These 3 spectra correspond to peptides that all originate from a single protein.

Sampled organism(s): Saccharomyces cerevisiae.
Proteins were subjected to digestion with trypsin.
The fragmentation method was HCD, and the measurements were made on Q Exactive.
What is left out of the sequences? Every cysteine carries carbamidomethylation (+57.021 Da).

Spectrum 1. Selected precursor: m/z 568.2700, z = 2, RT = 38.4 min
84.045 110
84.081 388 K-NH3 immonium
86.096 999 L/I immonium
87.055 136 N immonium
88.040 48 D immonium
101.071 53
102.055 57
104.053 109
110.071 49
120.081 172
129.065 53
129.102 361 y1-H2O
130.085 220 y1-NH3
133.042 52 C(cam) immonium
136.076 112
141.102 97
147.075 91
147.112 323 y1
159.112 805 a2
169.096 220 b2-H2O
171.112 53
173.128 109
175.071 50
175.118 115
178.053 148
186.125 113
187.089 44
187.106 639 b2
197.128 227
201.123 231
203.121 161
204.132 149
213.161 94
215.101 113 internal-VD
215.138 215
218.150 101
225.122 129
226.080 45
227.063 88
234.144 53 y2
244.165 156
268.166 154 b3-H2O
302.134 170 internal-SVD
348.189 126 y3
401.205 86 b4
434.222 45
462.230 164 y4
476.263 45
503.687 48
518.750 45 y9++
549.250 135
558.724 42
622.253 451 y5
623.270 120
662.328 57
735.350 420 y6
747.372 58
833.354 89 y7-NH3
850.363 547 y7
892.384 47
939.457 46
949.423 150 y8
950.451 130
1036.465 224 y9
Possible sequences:
#1 VSVDICNNSK [highly likely]

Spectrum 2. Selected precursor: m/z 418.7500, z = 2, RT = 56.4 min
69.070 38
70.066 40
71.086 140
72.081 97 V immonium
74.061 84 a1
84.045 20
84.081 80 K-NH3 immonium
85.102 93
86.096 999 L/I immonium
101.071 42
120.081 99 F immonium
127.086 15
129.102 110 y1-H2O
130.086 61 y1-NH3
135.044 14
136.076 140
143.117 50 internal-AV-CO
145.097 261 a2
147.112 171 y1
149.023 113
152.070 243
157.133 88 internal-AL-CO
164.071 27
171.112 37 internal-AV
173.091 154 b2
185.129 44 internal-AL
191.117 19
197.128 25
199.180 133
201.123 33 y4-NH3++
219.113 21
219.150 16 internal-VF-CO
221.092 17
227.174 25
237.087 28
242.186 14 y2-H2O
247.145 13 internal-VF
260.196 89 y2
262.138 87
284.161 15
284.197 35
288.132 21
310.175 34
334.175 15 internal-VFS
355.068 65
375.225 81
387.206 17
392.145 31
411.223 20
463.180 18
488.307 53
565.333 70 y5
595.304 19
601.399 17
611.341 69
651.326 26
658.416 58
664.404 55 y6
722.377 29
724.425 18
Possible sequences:
#1 TAVFSALK [highly likely]

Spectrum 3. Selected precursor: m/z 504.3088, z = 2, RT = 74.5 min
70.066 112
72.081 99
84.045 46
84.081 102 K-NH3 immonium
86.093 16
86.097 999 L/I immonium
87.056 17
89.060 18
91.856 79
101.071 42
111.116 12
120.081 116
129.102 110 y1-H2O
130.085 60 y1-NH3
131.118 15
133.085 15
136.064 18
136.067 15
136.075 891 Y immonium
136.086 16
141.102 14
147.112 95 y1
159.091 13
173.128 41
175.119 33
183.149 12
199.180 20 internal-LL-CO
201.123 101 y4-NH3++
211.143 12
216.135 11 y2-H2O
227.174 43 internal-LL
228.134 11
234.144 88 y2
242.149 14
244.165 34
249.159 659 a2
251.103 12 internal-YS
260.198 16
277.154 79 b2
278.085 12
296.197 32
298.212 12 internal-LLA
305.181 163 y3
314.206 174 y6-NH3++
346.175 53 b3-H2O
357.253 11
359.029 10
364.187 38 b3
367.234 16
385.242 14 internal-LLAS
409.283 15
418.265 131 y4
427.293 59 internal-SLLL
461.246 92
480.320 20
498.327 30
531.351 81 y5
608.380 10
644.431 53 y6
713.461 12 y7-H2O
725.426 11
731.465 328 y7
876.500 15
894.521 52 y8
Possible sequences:
#1 LYSLLLASK [almost certain]

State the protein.
Proteasome component ECM29 (ECM29, P38737).